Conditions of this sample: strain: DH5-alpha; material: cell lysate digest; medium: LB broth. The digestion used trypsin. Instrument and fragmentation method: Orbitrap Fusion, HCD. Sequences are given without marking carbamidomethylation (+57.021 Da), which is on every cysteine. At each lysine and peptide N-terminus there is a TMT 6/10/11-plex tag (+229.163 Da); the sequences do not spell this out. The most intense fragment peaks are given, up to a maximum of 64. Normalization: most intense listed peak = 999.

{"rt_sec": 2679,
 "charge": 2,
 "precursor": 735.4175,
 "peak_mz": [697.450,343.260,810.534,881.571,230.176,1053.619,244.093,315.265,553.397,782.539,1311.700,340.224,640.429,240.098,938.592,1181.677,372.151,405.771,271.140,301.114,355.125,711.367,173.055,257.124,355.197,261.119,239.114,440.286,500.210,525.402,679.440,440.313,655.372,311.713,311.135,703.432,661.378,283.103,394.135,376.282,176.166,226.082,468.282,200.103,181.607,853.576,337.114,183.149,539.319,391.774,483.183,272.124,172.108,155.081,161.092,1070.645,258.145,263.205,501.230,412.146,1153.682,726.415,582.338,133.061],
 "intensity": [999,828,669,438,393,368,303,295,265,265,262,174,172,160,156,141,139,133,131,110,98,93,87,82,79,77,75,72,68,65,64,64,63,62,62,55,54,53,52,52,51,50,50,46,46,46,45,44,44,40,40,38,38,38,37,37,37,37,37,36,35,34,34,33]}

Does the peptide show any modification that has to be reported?
No, none to report.

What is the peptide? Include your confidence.
IPISGIAGDQQAA
Confidence in the match: 99%

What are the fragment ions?
161.092 y2; 172.108 QA-CO internal; 173.055 GD internal; 200.103 QA internal; 244.093 DQ internal; 257.124 QQ internal; 258.145 ISG internal; 271.140 y3-H2O; 272.124 y3-NH3; 301.114 GDQ internal; 315.265 a1; 343.260 b1; 355.197 PISG internal; 372.151 DQQ internal; 440.313 b2; 468.282 PISGI internal; 525.402 a3; 539.319 PISGIA internal; 553.397 b3; 640.429 b4; 679.440 b5-H2O; 697.450 b5; 726.415 prec-H2O++; 782.539 a6; 810.534 b6; 853.576 a7; 881.571 b7; 938.592 b8; 1053.619 b9; 1153.682 a10; 1181.677 b10

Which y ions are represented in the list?
y2.

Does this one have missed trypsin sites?
Count: 0.

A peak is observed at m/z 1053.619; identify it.
Assignment for m/z 1053.619: b9, i.e. the first 9 residues (IPISGIAGD), charge 1+.

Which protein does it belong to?
Glycerol kinase (glpK, P0A6F4), residues 238 to 250.